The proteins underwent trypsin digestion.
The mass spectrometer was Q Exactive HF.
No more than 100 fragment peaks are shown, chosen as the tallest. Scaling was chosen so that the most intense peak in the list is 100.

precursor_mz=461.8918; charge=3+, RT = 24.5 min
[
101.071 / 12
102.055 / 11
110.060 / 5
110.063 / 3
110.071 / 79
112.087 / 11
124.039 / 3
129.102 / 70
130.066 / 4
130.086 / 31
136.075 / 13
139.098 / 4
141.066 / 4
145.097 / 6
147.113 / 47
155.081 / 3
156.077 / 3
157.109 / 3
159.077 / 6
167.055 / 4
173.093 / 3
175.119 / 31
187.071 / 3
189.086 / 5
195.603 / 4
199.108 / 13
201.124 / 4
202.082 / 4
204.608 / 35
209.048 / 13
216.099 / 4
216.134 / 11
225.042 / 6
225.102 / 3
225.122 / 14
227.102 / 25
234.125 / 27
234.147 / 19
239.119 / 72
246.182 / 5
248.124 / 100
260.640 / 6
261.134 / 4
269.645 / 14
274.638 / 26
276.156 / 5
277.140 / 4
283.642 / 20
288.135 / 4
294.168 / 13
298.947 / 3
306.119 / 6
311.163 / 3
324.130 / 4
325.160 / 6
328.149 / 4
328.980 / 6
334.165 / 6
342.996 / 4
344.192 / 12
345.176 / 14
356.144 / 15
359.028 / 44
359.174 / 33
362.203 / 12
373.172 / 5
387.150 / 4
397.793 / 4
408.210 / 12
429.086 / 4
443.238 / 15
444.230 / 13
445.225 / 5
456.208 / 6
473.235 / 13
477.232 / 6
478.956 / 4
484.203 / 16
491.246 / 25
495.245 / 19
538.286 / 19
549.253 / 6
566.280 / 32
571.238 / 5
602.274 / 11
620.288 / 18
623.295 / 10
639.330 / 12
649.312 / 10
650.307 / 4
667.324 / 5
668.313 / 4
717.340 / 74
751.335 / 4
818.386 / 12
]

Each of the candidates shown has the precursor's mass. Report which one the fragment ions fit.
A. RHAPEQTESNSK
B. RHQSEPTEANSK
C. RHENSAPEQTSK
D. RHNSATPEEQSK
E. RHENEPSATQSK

Selected: D, RHNSATPEEQSK.

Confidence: very high
Annotation: immonium Q 101.071, immonium E 102.055, immonium H 110.071, immonium R-NH3 112.087, y1-H2O 129.102, y1-NH3 130.086, int(SA-H2O) 141.066, y1 147.113, int(SA) 159.077, y3-NH3++ 173.093, b3-H2O++ 195.603, int(TP) 199.108, int(NS) 202.082, b3++ 204.608, int(QS) 216.099, y2-H2O 216.134, int(PE) 227.102, y2 234.147, b4-H2O++ 239.119, b4++ 248.124, b5-H2O++ 274.638, b2-H2O 276.156, b2-NH3 277.140, b5++ 283.642, b2 294.168, b6-H2O++ 325.160, int(TPE) 328.149, b6++ 334.165, y3-H2O 344.192, y3-NH3 345.176, int(PEE) 356.144, y6++ 359.174, y3 362.203, int(EEQ) 387.150, b3 408.210, y4-H2O 473.235, b4-H2O 477.232, int(PEEQ) 484.203, y4 491.246, b4 495.245, a5 538.286, b5-NH3 549.253, b5 566.280, int(PEEQS) 571.238, y5-H2O 602.274, y5 620.288, a6 639.330, b6-H2O 649.312, b6-NH3 650.307, b6 667.324, y6 717.340, y7 818.386